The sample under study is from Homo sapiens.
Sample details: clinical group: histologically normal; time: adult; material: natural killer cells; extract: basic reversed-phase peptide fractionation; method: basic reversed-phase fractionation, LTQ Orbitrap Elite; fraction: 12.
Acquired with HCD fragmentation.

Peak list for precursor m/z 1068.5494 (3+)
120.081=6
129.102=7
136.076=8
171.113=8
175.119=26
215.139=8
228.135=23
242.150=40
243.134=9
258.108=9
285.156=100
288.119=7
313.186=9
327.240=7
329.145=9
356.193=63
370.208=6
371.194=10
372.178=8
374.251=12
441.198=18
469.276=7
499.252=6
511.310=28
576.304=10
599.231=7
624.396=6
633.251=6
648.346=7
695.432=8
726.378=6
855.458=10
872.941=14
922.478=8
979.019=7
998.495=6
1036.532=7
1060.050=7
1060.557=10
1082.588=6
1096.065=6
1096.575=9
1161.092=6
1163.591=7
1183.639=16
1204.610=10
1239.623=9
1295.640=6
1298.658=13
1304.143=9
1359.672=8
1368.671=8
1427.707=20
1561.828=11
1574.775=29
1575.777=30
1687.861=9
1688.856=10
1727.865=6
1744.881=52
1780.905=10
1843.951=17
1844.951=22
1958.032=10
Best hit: [Carbamyl]-AIGALQEASEAYLVGLFEDTNLC[Carbamidomethyl]AIHAKR
Estimated confidence: high
Mods: carbamylation on the N-terminus and carbamidomethylation on C23
Formula: C140H223N39O45S
Precursor mass error: +5.7 ppm
Observed mass: 3202.626 Da
Fragment matches: immonium F 120.081 | immonium Y 136.076 | IG internal 171.113 | y1 175.119 | b2 228.135 | LQ internal 242.150 | QE internal 258.108 | b3 285.156 | EAS internal 288.119 | ALQ internal 313.186 | QEA internal 329.145 | b4 356.193 | GALQ internal 370.208 | LQE internal 371.194 | y3 374.251 | b5 469.276 | y4 511.310 | y5 624.396 | y6 695.432 | b7 726.378 | y7 855.458 | y15^2+ 872.941 | y16^2+ 922.478 | y17^2+ 979.019 | y18^2+ 1060.557 | y9 1082.588 | y19^2+ 1096.065 | y19^2+ isotope 1096.575 | y10 1183.639 | y22^2+ 1239.623 | y23-NH3^2+ 1295.640 | y11 1298.658 | y23^2+ 1304.143 | y24-NH3^2+ 1359.672 | y12 1427.707 | y13 1574.775 | y13 isotope 1575.777 | y14 1687.861 | y14 isotope 1688.856 | y15-NH3 1727.865 | y15 1744.881 | y16 1843.951 | y16 isotope 1844.951